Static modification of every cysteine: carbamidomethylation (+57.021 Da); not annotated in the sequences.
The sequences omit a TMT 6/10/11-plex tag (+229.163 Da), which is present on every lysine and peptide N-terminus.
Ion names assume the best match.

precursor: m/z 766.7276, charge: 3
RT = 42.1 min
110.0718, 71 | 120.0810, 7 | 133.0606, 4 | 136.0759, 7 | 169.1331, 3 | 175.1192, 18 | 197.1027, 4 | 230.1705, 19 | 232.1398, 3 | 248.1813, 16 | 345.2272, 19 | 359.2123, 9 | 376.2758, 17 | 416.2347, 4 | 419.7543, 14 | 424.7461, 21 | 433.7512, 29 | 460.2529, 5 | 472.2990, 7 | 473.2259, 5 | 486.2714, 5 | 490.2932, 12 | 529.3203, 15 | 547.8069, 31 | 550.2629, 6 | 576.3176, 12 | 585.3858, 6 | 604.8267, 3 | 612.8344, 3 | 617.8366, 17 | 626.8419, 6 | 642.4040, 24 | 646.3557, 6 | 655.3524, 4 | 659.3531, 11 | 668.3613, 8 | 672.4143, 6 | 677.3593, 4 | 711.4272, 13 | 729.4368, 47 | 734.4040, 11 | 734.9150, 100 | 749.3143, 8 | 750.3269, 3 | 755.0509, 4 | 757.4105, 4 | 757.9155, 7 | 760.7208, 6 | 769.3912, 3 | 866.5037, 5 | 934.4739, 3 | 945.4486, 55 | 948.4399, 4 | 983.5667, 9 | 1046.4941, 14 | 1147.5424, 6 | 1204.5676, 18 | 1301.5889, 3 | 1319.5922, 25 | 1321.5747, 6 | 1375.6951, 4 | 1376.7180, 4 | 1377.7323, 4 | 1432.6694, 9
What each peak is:
- y1 +R, 175.1192
- y2 +G, 232.1398
- y3 +I, 345.2272
- y4 +D, 460.2529
- y8, 945.4486
- y8++, 473.2259
- y9 +T, 1046.4941
- y10 +T, 1147.5424
- y11 +G, 1204.5676
- y12 +D, 1319.5922
- y13 +L, 1432.6694
- b2 +N[Deamidated]A, 416.2347
- b3 +L, 529.3203
- b4 +I, 642.4040
- b5 +S, 729.4368
- b6++ +H, 433.7512
- b7++ +L, 490.2932
- b8++ +D, 547.8069
- b9++ +G, 576.3176
- b10++ +T, 626.8419
- b11++ +T, 677.3593
- y12-H2O, 1301.5889
- b5-H2O, 711.4272
- b6-H2O++, 424.7461
- b10-H2O++, 617.8366
- b11-H2O++, 668.3613
- p-H2O+++, 760.7208
- immonium H, 110.0718
- tag ion, 230.1705
ID: N[Deamidated]ALISHLDGTTPVCEDIGR (probable)
Modifications: deamidation on N1
Molecular formula: C94[13C]4H161N26[15N]O34S
Monoisotopic mass: 2297.1525 Da
Error: +3.7 ppm
Intensity explained: 62%
Cleavages seen: 14 of 18
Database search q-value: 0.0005
From protein: Cytochrome b-c1 complex subunit 1, mitochondrial (Uqcrc1, Q68FY0)
Location: 397-415
Measured neutral mass: 2297.161 Da
Residues whose order the peaks leave open: N1-A2, P12-E15

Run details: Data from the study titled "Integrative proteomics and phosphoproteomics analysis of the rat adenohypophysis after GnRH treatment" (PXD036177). The sample was prepared from Rattus norvegicus. Sample details: material: adenohypophysis; multiplexed conditions: negative control and GnRH (gonadorelin) treated. The proteins underwent trypsin digestion. Which instrument and fragmentation? Q Exactive HF and HCD.